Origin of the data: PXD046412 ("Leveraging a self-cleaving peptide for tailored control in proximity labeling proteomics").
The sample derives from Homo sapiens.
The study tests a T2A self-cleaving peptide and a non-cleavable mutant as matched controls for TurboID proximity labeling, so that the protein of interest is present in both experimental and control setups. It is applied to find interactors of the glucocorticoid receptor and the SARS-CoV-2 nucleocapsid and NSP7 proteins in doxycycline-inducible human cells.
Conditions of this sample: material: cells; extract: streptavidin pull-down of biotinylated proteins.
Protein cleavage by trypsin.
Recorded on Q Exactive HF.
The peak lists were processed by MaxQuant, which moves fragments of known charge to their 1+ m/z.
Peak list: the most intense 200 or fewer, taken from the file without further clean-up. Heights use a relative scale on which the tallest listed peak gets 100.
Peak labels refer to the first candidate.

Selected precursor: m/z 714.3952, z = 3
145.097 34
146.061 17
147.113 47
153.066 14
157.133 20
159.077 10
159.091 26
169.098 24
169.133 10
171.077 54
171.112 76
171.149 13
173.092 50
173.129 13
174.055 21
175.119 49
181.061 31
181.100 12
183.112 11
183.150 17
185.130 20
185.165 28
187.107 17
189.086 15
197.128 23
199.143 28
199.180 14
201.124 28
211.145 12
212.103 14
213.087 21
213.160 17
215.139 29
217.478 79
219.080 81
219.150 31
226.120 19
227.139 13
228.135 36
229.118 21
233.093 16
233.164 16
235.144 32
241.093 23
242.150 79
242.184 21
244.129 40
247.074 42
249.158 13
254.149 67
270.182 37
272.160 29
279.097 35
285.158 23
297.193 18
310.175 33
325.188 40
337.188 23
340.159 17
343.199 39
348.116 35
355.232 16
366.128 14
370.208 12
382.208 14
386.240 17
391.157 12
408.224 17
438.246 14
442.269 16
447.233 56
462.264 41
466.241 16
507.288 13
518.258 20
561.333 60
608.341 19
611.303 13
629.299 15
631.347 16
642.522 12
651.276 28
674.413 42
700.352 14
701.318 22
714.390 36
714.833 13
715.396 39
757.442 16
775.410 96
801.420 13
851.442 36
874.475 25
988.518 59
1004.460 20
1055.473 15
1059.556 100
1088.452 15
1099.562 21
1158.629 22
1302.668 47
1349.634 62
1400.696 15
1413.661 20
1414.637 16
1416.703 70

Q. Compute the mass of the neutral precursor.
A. The value is 2140.164 Da, the product of (m/z − 1.00728) and 3.

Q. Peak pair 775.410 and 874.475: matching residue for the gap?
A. The match is valine (V): gap 99.065, residue mass 99.068.

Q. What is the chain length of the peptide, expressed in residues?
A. Its length is 22 residues.

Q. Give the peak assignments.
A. y1 +K = 147.113, y2 +Y = 310.175, y3 +H = 447.233, y7 = 775.410, y8 +V = 874.475, y9 +N = 988.518, y10 +A = 1059.556, y11 +V = 1158.629, y13 +GS = 1302.668, y14 +N = 1416.703, b2 +GI = 171.112, b3 +T = 272.160, b4 +A = 343.199, y14-NH3++ = 700.352, b3-H2O = 254.149, b4-H2O = 325.188, precursor+++ = 714.390, TAA-H2O internal = 226.120, AAV internal = 242.150, TAA internal = 244.129, AVV internal = 270.182

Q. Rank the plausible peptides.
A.
- GITAAVVINGSVANVGGTLHYK (confidence 99%)

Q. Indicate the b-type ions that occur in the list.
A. b2, b3 and b4.